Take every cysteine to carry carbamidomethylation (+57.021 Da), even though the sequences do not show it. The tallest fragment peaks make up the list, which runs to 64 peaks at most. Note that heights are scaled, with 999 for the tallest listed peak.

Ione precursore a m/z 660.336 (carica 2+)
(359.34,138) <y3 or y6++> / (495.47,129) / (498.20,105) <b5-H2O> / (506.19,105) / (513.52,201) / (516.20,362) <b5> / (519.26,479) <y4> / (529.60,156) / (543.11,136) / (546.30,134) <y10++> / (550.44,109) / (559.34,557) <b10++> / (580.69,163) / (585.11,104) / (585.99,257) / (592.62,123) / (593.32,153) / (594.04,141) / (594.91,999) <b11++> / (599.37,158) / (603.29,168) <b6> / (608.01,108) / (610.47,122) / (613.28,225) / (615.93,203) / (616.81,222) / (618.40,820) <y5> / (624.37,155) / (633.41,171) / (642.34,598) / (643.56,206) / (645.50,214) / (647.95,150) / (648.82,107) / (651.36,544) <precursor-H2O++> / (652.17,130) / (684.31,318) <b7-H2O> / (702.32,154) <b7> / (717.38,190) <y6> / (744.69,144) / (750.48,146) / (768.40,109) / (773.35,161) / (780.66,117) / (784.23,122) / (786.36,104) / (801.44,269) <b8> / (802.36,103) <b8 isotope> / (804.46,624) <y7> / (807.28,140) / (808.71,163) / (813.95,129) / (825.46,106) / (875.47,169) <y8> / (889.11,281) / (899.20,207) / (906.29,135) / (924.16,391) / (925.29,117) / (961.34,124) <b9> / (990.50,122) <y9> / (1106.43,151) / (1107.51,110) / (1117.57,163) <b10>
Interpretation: DLTDASVVCRAL [almost certain]
Modifications: only the fixed ones
Chemical formula: C54H94N16O20S
Monoisotopic mass: 1318.6551 Da
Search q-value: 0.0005

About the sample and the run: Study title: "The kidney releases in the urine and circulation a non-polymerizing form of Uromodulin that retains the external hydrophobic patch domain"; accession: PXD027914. In terms of species, the sample is from Homo sapiens. Digestion was done with chymotrypsin. The experiment used CID for fragmentation. Fragment tolerance: 0.5 m/z.